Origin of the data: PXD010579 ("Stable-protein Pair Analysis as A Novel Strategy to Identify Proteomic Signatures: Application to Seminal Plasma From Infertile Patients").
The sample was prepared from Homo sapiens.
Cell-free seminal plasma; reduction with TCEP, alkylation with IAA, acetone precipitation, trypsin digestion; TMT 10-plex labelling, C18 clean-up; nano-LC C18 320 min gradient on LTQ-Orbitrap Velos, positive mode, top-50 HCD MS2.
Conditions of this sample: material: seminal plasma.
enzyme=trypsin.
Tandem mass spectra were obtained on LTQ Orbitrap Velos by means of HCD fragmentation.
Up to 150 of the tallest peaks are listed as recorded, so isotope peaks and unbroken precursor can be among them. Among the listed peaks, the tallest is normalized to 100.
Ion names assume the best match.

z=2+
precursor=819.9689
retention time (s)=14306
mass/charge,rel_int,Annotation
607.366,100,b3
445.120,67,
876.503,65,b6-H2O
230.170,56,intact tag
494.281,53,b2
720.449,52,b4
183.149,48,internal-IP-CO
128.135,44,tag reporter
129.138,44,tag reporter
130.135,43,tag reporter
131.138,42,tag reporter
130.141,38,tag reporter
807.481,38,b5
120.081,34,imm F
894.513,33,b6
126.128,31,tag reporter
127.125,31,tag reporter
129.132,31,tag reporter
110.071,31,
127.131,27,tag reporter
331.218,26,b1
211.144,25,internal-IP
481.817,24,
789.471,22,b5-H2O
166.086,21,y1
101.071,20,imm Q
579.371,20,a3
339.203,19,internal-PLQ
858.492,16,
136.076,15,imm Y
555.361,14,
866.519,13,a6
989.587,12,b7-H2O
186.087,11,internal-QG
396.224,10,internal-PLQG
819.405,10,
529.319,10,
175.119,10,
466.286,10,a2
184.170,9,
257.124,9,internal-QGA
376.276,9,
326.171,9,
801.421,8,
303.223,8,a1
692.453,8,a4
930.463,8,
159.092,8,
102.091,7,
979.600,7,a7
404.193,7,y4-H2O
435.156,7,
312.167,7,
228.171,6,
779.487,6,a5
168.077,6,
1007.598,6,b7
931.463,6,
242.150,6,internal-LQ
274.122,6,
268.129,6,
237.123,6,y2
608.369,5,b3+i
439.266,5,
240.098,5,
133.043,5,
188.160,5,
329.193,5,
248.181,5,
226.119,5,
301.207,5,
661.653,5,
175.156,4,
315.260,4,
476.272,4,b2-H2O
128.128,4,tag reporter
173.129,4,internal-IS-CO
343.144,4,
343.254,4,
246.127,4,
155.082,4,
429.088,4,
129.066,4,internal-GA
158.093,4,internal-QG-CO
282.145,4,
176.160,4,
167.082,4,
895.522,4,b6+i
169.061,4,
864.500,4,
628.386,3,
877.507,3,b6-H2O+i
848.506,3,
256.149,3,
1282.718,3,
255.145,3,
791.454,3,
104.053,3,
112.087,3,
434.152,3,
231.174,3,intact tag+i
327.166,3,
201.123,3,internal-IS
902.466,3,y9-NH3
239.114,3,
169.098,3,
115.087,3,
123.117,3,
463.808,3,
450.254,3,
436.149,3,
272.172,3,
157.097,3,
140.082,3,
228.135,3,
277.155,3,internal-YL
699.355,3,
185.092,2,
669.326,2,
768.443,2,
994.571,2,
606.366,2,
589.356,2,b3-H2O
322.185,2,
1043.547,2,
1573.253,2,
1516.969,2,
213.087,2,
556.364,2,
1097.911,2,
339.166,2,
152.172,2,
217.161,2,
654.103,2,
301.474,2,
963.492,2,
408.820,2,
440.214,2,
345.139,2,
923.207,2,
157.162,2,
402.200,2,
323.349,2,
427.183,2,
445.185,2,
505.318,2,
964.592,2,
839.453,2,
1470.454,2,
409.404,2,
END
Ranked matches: {"[TMT6plex]-TYLISSIPLQGAF": "99%"}
Molecular formula: C75[13C]4H124N15[15N]O21
Monoisotopic mass: 1637.9231 Da
Share of listed intensity explained: 69%
Measured neutral mass: 1637.923 Da
Peptide ends: one end was not made by the enzyme